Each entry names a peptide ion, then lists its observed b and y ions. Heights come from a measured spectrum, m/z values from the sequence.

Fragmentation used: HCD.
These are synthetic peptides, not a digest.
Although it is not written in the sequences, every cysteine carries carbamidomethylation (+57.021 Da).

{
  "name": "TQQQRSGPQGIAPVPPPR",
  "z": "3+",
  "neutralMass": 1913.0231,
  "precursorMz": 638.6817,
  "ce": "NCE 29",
  "msms": {"175.119": [10, "y1+"], "230.114": [170, "b2+"], "233.642": [180, "y4++"], "331.703": [80, "y6++"], "358.172": [30, "b3+"], "367.221": [40, "y7++"], "369.224": [30, "y3+"], "442.223": [10, "b8++"], "466.277": [490, "y4+"], "506.252": [60, "b9++"], "534.763": [250, "b10++"], "565.346": [50, "y5+"], "591.305": [100, "b11++"], "626.823": [90, "b12++"], "642.332": [30, "b5+"], "662.398": [999, "y6+"], "714.907": [20, "y14++"], "729.364": [20, "b6+"], "733.436": [300, "y7+"], "778.936": [70, "y15++"], "786.385": [50, "b7+"], "842.966": [300, "y16++"], "846.520": [30, "y8+"], "903.541": [80, "y9+"], "1011.497": [30, "b9+"], "1068.518": [60, "b10+"], "1181.602": [80, "b11+"], "1252.639": [110, "b12+"]}
}

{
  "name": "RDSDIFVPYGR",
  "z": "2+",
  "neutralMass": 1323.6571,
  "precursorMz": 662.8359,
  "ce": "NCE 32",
  "msms": {"175.119": [400, "y1+"], "232.140": [67, "y2+"], "272.135": [200, "b2+"], "359.167": [50, "b3+"], "474.194": [999, "b4+"], "492.257": [383, "y4+"], "587.278": [133, "b5+"], "591.325": [83, "y5+"], "734.347": [266, "b6+"], "738.393": [183, "y6+"], "833.415": [666, "b7+"], "851.477": [966, "y7+"], "966.504": [50, "y8+"], "1053.536": [250, "y9+"], "1093.531": [100, "b9+"], "1150.553": [200, "b10+"], "1168.563": [316, "y10+"]}
}

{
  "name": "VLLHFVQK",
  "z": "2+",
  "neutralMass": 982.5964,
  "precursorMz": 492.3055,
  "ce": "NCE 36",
  "msms": {"147.113": [549, "y1+"], "213.160": [969, "b2+"], "275.171": [360, "y2+"], "329.687": [869, "y5++"], "374.240": [519, "y3+"], "386.229": [410, "y6++"], "442.771": [200, "y7++"], "463.303": [320, "b4+"], "521.308": [999, "y4+"], "610.371": [599, "b5+"], "658.367": [929, "y5+"], "709.440": [250, "b6+"], "771.451": [629, "y6+"], "837.498": [40, "b7+"], "884.535": [170, "y7+"]}
}

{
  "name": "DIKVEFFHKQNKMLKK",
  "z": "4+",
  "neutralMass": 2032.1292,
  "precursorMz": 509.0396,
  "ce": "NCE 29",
  "msms": {"147.113": [619, "y1+"], "229.118": [210, "b2+"], "275.208": [250, "y2+"], "385.566": [90, "y9+++"], "388.292": [270, "y3+"], "445.268": [60, "y7++"], "483.611": [130, "y11+++"], "505.609": [220, "b12+++"], "519.332": [160, "y4+"], "526.626": [140, "y12+++"], "549.289": [140, "b13+++"], "559.648": [490, "y13+++"], "577.845": [360, "y9++"], "585.324": [150, "b5+"], "602.347": [999, "y14+++"], "629.682": [130, "b15+++"], "732.393": [110, "b6+"], "789.435": [190, "y12++"], "838.969": [110, "y13++"], "879.972": [70, "b14++"], "1017.624": [60, "y8+"]}
}

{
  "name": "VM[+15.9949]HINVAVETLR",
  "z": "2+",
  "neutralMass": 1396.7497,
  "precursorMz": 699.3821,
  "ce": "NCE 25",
  "msms": {"175.119": [50, "y1+"], "247.111": [90, "b2+"], "384.170": [190, "b3+"], "389.251": [60, "y3+"], "391.205": [30, "b7++"], "497.254": [240, "b4+"], "518.293": [40, "y4+"], "576.330": [999, "y10++"], "611.297": [80, "b5+"], "617.362": [40, "y5+"], "649.848": [210, "y11++"], "688.399": [250, "y6+"], "710.365": [80, "b6+"], "787.467": [100, "y7+"], "901.510": [500, "y8+"], "1009.514": [40, "b9+"], "1014.594": [230, "y9+"], "1151.653": [240, "y10+"]}
}

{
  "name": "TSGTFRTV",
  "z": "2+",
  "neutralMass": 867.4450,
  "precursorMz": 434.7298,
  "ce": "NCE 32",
  "msms": {"118.086": [40, "y1+"], "189.087": [190, "b2+"], "219.134": [20, "y2+"], "246.108": [20, "b3+"], "312.179": [10, "y5++"], "375.235": [50, "y3+"], "522.303": [260, "y4+"], "623.351": [200, "y5+"], "650.326": [30, "b6+"], "680.373": [999, "y6+"], "767.405": [430, "y7+"]}
}